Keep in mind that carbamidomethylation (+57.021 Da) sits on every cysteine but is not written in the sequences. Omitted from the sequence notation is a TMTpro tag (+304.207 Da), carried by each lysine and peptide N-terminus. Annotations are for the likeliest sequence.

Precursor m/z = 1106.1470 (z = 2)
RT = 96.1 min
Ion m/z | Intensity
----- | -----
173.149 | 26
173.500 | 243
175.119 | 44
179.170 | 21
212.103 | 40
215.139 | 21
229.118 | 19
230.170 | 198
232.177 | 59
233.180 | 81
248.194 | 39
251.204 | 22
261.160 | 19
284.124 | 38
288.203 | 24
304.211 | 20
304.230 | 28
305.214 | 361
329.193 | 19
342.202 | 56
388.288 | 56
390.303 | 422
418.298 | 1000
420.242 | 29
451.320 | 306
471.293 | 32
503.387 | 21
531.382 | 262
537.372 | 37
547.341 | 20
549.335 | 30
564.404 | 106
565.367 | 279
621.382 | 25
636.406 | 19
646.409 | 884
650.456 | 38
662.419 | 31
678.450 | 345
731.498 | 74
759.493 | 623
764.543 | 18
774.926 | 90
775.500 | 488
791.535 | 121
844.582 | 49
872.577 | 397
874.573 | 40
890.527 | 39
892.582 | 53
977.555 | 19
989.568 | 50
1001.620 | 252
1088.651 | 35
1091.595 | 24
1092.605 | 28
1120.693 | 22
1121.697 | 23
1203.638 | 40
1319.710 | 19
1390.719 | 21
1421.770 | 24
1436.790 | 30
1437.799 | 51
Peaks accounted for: 212.103 -> int(PN) | 215.139 -> int(IT) | 229.118 -> int(LD) | 261.160 -> int(FL) | 305.214 -> whole tag | 390.303 -> a1 | 418.298 -> b1 | 451.320 -> y1 | 537.372 -> a2 | 564.404 -> y2 | 565.367 -> b2 | 650.456 -> a3 | 678.450 -> b3 | 775.500 -> y4 | 791.535 -> b4 | 874.573 -> b5-H2O | 890.527 -> y5 | 892.582 -> b5 | 977.555 -> y6 | 1091.595 -> y7 | 1092.605 -> y7+i | 1120.693 -> b7 | 1121.697 -> b7+i | 1319.710 -> y9 | 1436.790 -> b10 | 1437.799 -> b10+i
Assignment: IFLITLDNSDPNLK - very strong, 99%
Mods: only the fixed ones; Chemical formula: C89[13C]14H169N19[15N]4O29; Theoretical neutral mass: 2210.2808 Da; Mass error: -0.6 ppm; Explained intensity: 50%; Taxon: Rattus norvegicus; Neutral mass: 2210.279 Da; Order not shown by the fragments: L6-D7, P11-N12

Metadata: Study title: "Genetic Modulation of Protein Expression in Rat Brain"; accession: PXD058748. Species of origin: Rattus norvegicus. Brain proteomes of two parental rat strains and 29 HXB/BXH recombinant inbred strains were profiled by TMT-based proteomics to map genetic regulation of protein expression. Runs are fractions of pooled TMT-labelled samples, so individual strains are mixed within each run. Experimental condition: material: whole brain. Protein cleavage by trypsin. Fragment spectra were generated by HCD and measured on Orbitrap Fusion.